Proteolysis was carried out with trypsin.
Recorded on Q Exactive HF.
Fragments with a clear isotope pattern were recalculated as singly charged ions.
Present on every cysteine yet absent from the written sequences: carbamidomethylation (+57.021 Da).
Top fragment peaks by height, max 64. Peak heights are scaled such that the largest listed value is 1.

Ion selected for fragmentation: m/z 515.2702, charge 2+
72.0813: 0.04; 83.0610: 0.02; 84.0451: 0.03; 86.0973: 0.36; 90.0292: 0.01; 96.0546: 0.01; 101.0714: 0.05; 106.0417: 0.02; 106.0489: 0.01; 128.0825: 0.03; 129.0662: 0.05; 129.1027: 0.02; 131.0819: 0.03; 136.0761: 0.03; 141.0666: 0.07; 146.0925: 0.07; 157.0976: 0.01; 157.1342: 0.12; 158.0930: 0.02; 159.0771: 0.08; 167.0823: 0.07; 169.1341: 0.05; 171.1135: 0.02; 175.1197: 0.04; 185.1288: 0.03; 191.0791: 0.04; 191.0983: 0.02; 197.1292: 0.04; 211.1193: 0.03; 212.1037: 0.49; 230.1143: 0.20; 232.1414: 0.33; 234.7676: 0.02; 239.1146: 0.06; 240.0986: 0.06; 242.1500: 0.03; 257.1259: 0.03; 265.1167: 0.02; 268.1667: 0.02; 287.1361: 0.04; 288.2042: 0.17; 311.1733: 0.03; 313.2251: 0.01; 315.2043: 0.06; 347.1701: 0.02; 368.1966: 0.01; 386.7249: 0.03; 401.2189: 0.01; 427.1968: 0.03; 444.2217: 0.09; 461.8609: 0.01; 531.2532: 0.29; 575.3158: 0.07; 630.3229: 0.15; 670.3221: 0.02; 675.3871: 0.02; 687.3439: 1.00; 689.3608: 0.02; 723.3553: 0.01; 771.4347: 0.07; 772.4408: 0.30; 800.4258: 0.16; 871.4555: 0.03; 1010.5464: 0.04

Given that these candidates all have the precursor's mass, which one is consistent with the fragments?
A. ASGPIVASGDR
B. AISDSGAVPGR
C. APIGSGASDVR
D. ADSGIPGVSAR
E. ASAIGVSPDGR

Answer: E (ASAIGVSPDGR). Ion types: b and y; matched: 4 for A, 3 for B, 1 for C, 1 for D and 10 for E.

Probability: 0.99
Interpreted peaks: 687.3439 -> y7 | 212.1037 -> b3-H2O | 86.0973 -> immonium L/I | 232.1414 -> y2 | 531.2532 -> y5 | 230.1143 -> b3 | 800.4258 -> y8 | 630.3229 -> y6 | 157.1342 -> internal-AI-CO | 444.2217 -> y4 | 159.0771 -> b2 | 141.0666 -> b2-H2O | 175.1197 -> y1 | 72.0813 -> immonium V | 185.1288 -> internal-AI | 257.1259 -> y5-H2O++ | 131.0819 -> a2 | 427.1968 -> y4-NH3 | 242.1500 -> internal-AIG | 171.1135 -> internal-IG | 129.1027 -> internal-GV-CO | 158.0930 -> y1-NH3 | 347.1701 -> y3 | 670.3221 -> y7-NH3 | 157.0976 -> internal-GV